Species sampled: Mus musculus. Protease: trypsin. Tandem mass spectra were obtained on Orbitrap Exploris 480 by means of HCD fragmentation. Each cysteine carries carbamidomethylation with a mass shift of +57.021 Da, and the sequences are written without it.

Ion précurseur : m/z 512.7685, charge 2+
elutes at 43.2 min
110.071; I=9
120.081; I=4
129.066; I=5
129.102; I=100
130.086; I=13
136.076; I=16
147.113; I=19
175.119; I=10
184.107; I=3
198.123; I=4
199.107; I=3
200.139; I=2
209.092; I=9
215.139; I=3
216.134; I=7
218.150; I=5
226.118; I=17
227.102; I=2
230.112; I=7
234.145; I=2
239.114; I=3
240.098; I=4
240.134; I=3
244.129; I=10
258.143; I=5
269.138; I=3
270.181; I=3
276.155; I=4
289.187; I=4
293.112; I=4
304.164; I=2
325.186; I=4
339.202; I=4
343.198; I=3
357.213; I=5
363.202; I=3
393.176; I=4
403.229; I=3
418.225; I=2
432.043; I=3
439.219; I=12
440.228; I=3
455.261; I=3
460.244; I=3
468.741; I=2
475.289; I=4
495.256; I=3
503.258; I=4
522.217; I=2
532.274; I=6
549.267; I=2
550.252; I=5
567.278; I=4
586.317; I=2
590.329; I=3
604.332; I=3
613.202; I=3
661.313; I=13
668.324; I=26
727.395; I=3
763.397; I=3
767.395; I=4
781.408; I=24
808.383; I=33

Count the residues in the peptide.
Residues: 8.

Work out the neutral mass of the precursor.
(m/z − 1.00728) × 2 = 1023.522 Da.

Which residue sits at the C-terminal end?
Lysine (K)

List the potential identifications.
DKITQYEK, probability 99%

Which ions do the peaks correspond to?
129.102 -> y(1)-H2O, 130.086 -> y(1)-NH3, 136.076 -> imm. Y, 147.113 -> y(1), 216.134 -> a(2), 226.118 -> b(2)-H2O, 227.102 -> b(2)-NH3, 244.129 -> b(2), 258.143 -> y(2)-H2O, 276.155 -> y(2), 325.186 -> internal ITQ-H2O, 339.202 -> b(3)-H2O, 343.198 -> internal ITQ, 357.213 -> b(3), 393.176 -> internal TQY, 439.219 -> y(3), 522.217 -> internal TQYE, 549.267 -> y(4)-H2O, 550.252 -> y(4)-NH3, 567.278 -> y(4), 586.317 -> b(5), 668.324 -> y(5), 763.397 -> y(6)-H2O, 781.408 -> y(6)
Likely also present: SKFEEVER (2+), giving 175.119 -> y(1), 304.164 -> y(2), 363.202 -> b(3), 403.229 -> y(3), 532.274 -> y(4), 661.313 -> y(5), 808.383 -> y(6)